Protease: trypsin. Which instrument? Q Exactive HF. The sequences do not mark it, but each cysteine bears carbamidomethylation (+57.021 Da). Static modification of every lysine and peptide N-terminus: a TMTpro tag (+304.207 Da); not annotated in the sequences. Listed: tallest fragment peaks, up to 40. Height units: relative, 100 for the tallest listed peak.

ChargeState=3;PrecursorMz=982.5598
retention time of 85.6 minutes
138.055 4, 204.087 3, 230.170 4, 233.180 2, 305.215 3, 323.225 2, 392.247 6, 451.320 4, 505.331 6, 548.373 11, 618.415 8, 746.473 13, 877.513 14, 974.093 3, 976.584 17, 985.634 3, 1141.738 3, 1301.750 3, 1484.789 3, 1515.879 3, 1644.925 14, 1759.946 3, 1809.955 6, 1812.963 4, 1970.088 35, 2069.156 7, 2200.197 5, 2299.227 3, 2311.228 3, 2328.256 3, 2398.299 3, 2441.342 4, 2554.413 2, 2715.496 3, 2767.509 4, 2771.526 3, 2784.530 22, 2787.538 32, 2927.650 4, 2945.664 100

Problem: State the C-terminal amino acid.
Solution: K, that is, lysine.

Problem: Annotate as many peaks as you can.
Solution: y1 (451.320), y2 (548.373), y6 (985.634), y7 (1141.738), y11 (1515.879), y12 (1644.925), y13 (1759.946), y15 (1970.088), y16 (2069.156), y17 (2200.197), y18 (2328.256), y19 (2441.342), y20 (2554.413), b1 (392.247), b2 (505.331), b3 (618.415), b4 (746.473), b5 (877.513), b6 (976.584), b9 (1301.750), b18 (2299.227), b19 (2398.299), y18-NH3 (2311.228), p (2945.664), intact tag (305.215)

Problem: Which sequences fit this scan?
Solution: SLLQMVPLDEGTSERPLQVPK (prob. 0.99)

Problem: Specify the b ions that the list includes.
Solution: b1, b2, b3, b4, b5, b6, b9, b18 and b19.

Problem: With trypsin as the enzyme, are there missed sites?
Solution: There are none.